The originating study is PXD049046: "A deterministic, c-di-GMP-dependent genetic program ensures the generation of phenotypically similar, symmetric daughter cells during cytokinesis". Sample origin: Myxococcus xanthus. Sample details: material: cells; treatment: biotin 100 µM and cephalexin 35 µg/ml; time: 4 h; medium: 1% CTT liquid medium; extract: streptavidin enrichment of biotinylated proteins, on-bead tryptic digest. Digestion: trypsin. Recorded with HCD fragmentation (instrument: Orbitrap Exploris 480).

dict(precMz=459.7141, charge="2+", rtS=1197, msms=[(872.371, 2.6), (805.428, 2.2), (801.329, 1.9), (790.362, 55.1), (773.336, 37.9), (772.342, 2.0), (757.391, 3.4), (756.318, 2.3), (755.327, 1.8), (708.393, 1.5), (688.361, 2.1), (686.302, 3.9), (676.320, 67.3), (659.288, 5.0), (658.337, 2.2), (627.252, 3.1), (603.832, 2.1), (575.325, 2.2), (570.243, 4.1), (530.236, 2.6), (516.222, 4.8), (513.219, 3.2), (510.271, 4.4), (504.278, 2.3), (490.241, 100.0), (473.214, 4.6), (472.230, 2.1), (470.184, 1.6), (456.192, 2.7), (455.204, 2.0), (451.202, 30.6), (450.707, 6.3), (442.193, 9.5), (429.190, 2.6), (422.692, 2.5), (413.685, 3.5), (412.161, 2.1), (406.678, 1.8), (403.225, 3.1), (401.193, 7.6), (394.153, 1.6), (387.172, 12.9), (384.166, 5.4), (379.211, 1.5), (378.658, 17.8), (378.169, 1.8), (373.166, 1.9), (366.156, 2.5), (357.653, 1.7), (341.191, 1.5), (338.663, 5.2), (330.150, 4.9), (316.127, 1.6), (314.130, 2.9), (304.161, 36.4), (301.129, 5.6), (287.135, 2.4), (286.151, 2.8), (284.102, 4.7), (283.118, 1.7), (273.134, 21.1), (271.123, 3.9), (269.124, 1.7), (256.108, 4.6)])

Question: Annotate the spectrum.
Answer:
304.16  y2+ +ER
490.24  y3+ +W
676.32  y4+ +W
338.66  y4++
790.36  y5+ +N
429.19  b4+
286.15  y2-H2O+
287.14  y2-NH3+
472.23  y3-H2O+
473.21  y3-NH3+
659.29  y4-NH3+
330.15  y4-NH3++
773.34  y5-NH3+
387.17  y5-NH3++
422.69  y6-NH3++
412.16  b4-NH3+
401.19  a4+
450.71  precursor-H2O++
451.20  precursor-NH3++
273.13  NW-CO internal
301.13  NW internal
316.13  WE internal
373.17  WW internal

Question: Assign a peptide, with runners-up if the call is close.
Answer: GANWWER
Probability: 98%

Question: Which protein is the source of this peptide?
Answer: NADH-quinone oxidoreductase subunit C (nuoC, A0A4Y6CT84), residues 105 to 111.

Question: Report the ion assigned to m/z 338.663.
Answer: m/z 338.663 is labelled y4++, which refers to the last 4 residues (WWER), charge 2+.